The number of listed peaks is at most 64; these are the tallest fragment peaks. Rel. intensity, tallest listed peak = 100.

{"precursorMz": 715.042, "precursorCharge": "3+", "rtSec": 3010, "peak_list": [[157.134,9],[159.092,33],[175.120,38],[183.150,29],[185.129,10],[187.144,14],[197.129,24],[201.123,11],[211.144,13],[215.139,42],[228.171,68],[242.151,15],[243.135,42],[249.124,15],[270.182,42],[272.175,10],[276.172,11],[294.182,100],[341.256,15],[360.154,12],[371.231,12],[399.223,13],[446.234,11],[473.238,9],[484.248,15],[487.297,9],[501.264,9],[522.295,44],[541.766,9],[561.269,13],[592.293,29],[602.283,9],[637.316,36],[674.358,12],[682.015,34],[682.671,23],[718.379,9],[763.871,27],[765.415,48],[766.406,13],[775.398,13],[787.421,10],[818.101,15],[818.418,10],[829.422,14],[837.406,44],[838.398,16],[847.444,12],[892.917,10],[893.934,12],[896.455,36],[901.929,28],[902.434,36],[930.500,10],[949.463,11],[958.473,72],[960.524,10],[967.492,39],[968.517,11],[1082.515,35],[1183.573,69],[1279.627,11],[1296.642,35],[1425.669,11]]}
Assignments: y2 = 294.182, y4 = 522.295, y5 = 637.316, y6 = 765.415, y7 = 896.455, y8 = 967.492, y8++ = 484.248, y9 = 1082.515, y9++ = 541.766, y10 = 1183.573, y10++ = 592.293, y11 = 1296.642, y12 = 1425.669, y13++ = 763.871, y14++ = 837.406, y15++ = 901.929, y16++ = 958.473, y17+++ = 682.015, b2 = 228.171, b3 = 341.256, b7 = 847.444, b8 = 960.524, y2-H2O = 276.172, y8-H2O = 949.463, y11-NH3 = 1279.627, y15-H2O++ = 892.917, b2-NH3 = 211.144, internal LT-CO = 187.144, internal LT-H2O = 197.129, internal LT = 215.139, internal LE = 243.135, internal FT = 249.124, internal KLE = 371.231, y15++ isotope = 902.434
Sequences that fit:
1) VKLEFTELTDAMKDVEFK - 99%
PTMs: none; Share of listed intensity explained: 70%; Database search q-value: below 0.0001; Observed mass: 2142.104 Da; Stretches of unproven order: V15-E16, F17-K18

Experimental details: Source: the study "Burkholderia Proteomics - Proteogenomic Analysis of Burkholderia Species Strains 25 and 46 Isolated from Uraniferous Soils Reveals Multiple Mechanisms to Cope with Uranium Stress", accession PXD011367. The sample comes from Burkholderia sp. H5.7(2011). The sample: strain: SRS-46; genome: SAMN08567954; material: cells; treatment: untreated (no uranium); dose: 0 µM uranium; time: 1 day; medium: 4 M medium with 0.04% yeast extract. The peptides come from proteins digested with trypsin. The instrument in this experiment was Q Exactive.